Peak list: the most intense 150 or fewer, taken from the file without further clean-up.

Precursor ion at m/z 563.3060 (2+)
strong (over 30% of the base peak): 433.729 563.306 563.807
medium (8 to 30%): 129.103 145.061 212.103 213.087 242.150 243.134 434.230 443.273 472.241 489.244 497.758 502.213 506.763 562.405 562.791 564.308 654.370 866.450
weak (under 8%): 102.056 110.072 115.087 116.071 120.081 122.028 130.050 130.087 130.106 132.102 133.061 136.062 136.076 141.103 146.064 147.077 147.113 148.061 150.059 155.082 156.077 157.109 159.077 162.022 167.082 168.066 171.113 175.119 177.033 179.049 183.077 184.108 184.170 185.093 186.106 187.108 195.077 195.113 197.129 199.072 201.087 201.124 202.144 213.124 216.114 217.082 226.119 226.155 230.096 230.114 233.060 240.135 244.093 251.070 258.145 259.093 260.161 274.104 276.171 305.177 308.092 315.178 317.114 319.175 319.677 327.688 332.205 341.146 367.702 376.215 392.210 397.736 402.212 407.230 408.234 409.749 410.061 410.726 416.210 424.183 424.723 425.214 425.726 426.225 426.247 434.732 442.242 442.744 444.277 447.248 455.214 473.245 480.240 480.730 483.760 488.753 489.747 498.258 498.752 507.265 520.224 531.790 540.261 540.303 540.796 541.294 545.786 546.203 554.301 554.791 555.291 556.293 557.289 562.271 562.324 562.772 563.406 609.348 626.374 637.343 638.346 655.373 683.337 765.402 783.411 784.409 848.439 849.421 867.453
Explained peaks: y1 +L (132.102); y2 +Q (260.161); y4 +PD (472.241); y6 +PN (683.337); b3 +RTG (315.178); b4 +K (443.273); b6 +PN (654.370); b6 2+ (327.688); b7 2+ +P (376.215); b8 +D (866.450); b8 2+ (433.729); b9 2+ +Q (497.758); y2-H2O (242.150); y2-NH3 (243.134); y4-NH3 (455.214); b4-NH3 (426.247); b6-NH3 (637.343); b6-NH3 2+ (319.175); b7-NH3 2+ (367.702); b8-H2O (848.439); b8-NH3 (849.421); b8-H2O 2+ (424.723); b8-NH3 2+ (425.214); b9-H2O 2+ (488.753); b9-NH3 2+ (489.244); a6 (626.374); precursor-H2O 2+ (554.301); precursor-NH3 2+ (554.791); precursor 2+ (563.306); int. TG (159.077); int. PN-CO (184.108); int. PD-CO (185.093); int. PN (212.103); int. PD (213.087); int. KP (226.155); int. DQ (244.093); int. PDQ (341.146); int. PNPD (424.183); b6-NH3 2+ isotope (319.677); b8 2+ isotope (434.230); b8 2+ 2nd isotope (434.732); b4 isotope (444.277); y4 isotope (473.245); b9-NH3 2+ isotope (489.747); b9 2+ isotope (498.258); precursor-NH3 2+ isotope (555.291); precursor 2+ isotope (563.807); precursor 2+ 2nd isotope (564.308); b6-NH3 isotope (638.346); b6 isotope (655.373); b8 isotope (867.453)
Interpretation: RTGKPNPDQL
How sure: secure
Chemical formula: C47H80N16O16; Monoisotopic mass: 1124.5938 Da; Explained intensity: 61%; Cleavages seen: 6 of 9; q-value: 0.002; Protein's organism: Mus musculus

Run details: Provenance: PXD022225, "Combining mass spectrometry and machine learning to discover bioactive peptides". The specimen is from Mus musculus. Sample details: material: liver; strain: C57BL/KS; genotype: Lepr db/+; health: lean control; time: age 15 weeks. Prep note: protease digestion skipped. The fragmentation method was HCD.